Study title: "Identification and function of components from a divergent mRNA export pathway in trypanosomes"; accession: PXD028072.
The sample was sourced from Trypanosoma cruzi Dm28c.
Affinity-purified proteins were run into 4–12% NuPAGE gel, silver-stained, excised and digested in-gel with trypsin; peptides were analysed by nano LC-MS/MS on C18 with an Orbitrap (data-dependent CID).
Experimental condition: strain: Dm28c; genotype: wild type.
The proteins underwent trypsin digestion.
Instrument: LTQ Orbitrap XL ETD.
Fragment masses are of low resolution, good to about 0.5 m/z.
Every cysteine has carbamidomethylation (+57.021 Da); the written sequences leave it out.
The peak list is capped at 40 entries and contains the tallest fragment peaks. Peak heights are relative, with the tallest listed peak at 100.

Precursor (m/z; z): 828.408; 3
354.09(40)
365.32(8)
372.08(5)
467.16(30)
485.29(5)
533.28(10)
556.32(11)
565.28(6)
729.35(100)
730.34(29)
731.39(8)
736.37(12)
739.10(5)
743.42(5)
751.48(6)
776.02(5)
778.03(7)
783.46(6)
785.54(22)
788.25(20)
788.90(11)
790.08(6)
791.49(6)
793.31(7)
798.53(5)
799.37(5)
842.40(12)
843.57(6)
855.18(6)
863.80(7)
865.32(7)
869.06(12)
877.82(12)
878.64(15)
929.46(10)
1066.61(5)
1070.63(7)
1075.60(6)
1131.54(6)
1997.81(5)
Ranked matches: {"VHTEGVIVLEDCSDSLPVSEAAR": "fairly confident"}
Calculated mass: 2482.2010 Da
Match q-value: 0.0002
Precursor neutral mass: 2482.202 Da
Order not fixed by the main ion series: V1-E4, G5-I7, V8-C12, S13-D14, P17-V18, S19-R23
Matched peaks:
533.28 y_5
729.35 y_7
365.32 y_7++
842.40 y_8
929.46 y_9
1131.54 y_11
467.16 b_4
736.37 b_7
778.03 b_14++
877.82 b_16++
865.32 y_16-H2O++
869.06 b_16-H2O++
730.34 y_7 iso1
843.57 y_8 iso1